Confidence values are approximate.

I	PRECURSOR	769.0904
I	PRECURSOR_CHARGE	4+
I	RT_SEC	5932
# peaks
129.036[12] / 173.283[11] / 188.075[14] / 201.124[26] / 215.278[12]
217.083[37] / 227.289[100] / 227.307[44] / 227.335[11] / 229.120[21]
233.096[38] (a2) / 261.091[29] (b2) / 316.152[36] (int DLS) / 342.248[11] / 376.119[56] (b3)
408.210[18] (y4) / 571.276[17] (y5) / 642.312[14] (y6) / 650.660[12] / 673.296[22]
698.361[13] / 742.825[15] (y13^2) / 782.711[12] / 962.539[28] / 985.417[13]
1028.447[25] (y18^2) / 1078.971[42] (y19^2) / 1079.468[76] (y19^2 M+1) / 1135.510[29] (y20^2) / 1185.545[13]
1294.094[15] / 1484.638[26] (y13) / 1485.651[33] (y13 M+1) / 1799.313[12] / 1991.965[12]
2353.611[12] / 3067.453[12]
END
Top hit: MEDLSEVITSAEFHPTHC(mmts)NMLAYSSSK
P(correct): 90%
Chemical formula: C130H201N33O45S4
Neutral mass: 3072.332 Da
Residues whose order the peaks leave open: M1-E2, L4-V7, S10-H14, P15-L21, S24-K27

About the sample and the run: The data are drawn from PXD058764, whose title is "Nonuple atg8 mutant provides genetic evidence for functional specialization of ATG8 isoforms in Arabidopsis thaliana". This one is from Arabidopsis thaliana. The sample: strain: Col-0; material: seedlings, 7-day-old; extract: streptavidin pull-down of biotinylated proteins, on-bead trypsin digest. Digest: trypsin. Spectra were recorded on Orbitrap Exploris 480 using HCD fragmentation.